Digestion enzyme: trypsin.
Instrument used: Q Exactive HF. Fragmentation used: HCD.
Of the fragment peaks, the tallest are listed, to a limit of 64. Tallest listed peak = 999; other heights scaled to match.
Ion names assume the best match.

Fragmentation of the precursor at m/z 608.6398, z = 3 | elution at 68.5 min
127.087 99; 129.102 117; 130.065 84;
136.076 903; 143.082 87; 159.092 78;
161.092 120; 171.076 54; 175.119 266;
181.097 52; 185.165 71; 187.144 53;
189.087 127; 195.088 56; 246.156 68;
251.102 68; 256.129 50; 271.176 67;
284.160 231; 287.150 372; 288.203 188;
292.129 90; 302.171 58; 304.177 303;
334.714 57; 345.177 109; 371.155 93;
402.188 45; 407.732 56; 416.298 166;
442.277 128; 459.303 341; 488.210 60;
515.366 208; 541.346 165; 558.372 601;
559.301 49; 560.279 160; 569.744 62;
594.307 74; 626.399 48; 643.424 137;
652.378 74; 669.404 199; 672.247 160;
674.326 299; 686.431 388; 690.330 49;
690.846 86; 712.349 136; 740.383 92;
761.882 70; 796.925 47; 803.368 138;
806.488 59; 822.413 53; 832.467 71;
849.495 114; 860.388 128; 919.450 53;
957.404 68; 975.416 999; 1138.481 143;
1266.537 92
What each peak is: 175.119 [y1 +R], 288.203 [y2 +L], 459.303 [y3 +K[+43.0058]], 558.372 [y4 +V], 686.431 [y5 +Q], 849.495 [y6 +Y], 712.349 [y12²⁺], 304.177 [b2 +FR], 559.301 [b5 +PGT], 674.326 [b6 +D], 803.368 [b7 +E], 402.188 [b7²⁺], 860.388 [b8 +G], 975.416 [b9 +D], 488.210 [b9²⁺], 1138.481 [b10 +Y], 569.744 [b10²⁺], 1266.537 [b11 +Q], 271.176 [y2-NH3], 442.277 [y3-NH3], 541.346 [y4-NH3], 669.404 [y5-NH3], 832.467 [y6-NH3], 287.150 [b2-NH3], 957.404 [b9-H2O], 256.129 [internal PGT], 292.129 [internal YQ], 371.155 [internal PGTD], 136.076 [immonium Y]
Peptide call: FRPGTDEGDYQVK[+43.0058]LR (probable, 90%)
Mods: carbamylation on K13; Calculated mass: 1822.8962 Da; Precursor error: +0.7 ppm; Share of listed intensity explained: 67%; Bonds covered: 12 of 14; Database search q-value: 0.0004; Stretches of unproven order: F1-R2, G4-T5